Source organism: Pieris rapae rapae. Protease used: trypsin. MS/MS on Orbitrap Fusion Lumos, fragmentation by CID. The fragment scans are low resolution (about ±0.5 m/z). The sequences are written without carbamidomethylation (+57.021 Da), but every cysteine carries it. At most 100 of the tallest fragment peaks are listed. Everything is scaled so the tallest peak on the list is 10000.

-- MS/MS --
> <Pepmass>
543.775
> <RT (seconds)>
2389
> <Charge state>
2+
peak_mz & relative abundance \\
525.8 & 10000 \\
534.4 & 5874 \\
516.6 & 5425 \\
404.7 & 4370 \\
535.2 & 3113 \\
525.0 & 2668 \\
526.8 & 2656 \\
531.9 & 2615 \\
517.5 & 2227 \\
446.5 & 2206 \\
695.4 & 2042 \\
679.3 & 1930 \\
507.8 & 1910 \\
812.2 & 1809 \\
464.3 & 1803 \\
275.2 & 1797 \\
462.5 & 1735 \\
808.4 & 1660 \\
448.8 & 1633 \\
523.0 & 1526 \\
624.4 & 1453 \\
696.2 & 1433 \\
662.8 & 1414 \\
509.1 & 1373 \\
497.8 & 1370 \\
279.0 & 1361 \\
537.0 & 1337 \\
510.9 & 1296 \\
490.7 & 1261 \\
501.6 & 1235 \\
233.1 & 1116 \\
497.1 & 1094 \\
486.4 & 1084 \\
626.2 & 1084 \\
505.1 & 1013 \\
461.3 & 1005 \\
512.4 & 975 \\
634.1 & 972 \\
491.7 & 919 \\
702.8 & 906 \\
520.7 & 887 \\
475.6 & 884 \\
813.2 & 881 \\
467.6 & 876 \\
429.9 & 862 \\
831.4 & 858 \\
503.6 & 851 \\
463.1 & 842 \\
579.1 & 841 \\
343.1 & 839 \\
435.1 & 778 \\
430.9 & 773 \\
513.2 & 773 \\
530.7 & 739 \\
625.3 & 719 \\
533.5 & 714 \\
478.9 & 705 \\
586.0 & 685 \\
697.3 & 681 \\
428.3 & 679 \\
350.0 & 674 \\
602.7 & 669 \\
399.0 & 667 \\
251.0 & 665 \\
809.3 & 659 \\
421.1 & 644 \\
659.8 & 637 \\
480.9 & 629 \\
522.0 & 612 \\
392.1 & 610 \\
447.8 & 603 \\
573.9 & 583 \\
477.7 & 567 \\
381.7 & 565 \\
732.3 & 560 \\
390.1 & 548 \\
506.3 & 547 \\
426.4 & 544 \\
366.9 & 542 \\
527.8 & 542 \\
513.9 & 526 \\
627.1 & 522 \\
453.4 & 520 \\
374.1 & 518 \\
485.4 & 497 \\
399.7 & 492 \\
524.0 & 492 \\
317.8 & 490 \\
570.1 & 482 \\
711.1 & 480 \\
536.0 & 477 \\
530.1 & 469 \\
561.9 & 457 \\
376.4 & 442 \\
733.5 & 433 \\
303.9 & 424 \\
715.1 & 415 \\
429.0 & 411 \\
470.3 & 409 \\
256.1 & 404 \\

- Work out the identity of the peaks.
  - y2, 275.2
- y3, 390.1
- y4, 461.3
- y5, 624.4
- y6, 695.4
- y7, 808.4
- y7++, 404.7
- b2, 279.0
- b4, 463.1
- b6, 697.3
- b3-H2O, 374.1
- b6-H2O, 679.3
- a2, 251.0
- prec-H2O++, 534.4
- y5 13C, 625.3
- y7 13C, 809.3

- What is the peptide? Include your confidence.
  YDIAYADKK (0.99)

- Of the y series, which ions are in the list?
  y2, y3, y4, y5, y6 and y7.

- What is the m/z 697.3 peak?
  Peak m/z 697.3 -> b6: the first 6 residues (YDIAYA), charge 1+.

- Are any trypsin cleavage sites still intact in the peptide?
  Missed cleavages: 1; C-terminal to K8.